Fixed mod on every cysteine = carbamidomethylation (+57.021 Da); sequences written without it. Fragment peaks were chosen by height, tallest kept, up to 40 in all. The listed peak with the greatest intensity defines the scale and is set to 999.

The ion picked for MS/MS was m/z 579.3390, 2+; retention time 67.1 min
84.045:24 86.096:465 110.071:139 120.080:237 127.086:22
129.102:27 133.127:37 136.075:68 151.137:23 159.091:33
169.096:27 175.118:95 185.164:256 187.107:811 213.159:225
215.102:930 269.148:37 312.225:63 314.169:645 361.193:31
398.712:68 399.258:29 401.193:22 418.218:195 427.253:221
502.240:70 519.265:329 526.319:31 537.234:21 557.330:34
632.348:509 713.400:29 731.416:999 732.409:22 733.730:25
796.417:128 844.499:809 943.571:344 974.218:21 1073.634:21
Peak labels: [(86.096, "imm. L/I"), (159.091, "imm. W"), (175.118, "y1"), (185.164, "int VI-28"), (187.107, "a2"), (213.159, "int VI"), (215.102, "b2"), (312.225, "int VVI"), (314.169, "b3"), (361.193, "y2"), (399.258, "a4"), (401.193, "y3-17"), (418.218, "y3"), (427.253, "b4"), (502.240, "y4-17"), (519.265, "y4"), (526.319, "b5"), (632.348, "y5"), (713.400, "y6-18"), (731.416, "y6"), (844.499, "y7"), (943.571, "y8")]
Best candidate: DVVIVLTGWR (99%)
Mods: none
Intensity explained: 88%
Bond coverage: 8 of 9
Order not fixed by the main ion series: D1-V2

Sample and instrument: Sample origin: Homo sapiens. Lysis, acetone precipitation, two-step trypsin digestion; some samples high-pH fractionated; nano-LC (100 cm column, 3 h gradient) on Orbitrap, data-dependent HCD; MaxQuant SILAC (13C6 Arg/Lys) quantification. The sample: strain: HCA2-hTert; material: primary fibroblasts; genotype: wild type; treatment: heavy SILAC labeling (13C6 Arg, 13C6 Lys); time: 4 days of labeling; medium: SILAC MEM with 15% dialyzed FBS; setting: confluent quiescent culture; fraction: 8. Ions fragmented via HCD.